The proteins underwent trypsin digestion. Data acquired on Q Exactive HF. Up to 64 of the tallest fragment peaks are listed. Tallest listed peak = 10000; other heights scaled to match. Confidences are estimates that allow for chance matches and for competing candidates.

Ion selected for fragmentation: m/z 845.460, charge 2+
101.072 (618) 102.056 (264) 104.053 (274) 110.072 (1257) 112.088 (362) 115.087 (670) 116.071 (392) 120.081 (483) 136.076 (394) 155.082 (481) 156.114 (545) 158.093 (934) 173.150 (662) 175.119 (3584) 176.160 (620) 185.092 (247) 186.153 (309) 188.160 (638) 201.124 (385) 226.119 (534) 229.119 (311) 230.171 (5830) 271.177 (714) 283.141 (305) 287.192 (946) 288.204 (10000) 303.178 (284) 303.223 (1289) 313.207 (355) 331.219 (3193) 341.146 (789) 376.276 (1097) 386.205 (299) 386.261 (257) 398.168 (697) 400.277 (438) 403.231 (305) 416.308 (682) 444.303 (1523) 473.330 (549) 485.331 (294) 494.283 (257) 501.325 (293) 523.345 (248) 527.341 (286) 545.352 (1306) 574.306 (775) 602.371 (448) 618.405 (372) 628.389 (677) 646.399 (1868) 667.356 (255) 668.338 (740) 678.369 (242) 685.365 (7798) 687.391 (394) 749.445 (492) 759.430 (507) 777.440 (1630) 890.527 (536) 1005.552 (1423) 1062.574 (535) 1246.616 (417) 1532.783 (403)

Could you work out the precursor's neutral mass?
1688.905 Da, calculated as (m/z − 1.00728) × 2.

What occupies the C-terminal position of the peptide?
R, arginine.

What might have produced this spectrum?
* (tmt)-TITTMIDGPQDLR (confidence 99%)

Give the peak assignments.
101.07  Imm-Q
104.05  Imm-M
112.09  Imm-R-NH3
155.08  int. GP
158.09  y1-NH3
175.12  y1
201.12  int. ID-CO
226.12  int. PQ
229.12  int. ID
230.17  intact tag
271.18  y2-NH3
283.14  int. GPQ
288.20  y2
303.22  a1
331.22  b1
341.15  int. PQD
386.21  y3-NH3
398.17  int. DGPQ
403.23  y3
416.31  a2
444.30  b2
527.34  b3-H2O
545.35  b3
618.41  a4
628.39  b4-H2O
646.40  b4
667.36  y6-H2O
668.34  y6-NH3
685.37  y6
749.45  a5
759.43  b5-H2O
777.44  b5
890.53  b6
1005.55  b7
1062.57  b8
1246.62  y11

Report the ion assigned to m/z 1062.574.
m/z 1062.574 is labelled b8, which refers to the first 8 residues (TITTMIDG), charge 1+.

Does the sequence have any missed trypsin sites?
Missed cleavages: none.